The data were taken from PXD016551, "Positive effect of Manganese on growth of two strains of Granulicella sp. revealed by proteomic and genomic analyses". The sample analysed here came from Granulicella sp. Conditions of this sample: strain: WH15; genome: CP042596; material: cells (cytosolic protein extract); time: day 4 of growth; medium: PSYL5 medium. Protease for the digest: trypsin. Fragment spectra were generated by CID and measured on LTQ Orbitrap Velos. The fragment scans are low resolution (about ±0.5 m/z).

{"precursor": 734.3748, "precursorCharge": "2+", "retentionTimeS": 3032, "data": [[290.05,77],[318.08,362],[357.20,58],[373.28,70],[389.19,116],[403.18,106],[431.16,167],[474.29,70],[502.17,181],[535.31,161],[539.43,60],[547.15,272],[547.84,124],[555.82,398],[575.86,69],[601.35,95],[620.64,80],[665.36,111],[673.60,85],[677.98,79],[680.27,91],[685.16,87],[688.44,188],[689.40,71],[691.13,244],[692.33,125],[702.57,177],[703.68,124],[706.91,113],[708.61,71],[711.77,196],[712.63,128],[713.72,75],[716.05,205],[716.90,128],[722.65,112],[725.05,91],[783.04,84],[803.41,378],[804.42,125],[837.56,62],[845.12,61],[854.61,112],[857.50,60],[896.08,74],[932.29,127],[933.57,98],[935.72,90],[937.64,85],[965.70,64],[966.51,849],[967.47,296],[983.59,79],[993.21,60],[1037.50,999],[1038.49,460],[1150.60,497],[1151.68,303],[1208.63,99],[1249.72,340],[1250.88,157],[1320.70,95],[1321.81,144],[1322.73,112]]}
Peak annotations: nothing assigned
Best match: unidentified
Neutral mass: 1466.735 Da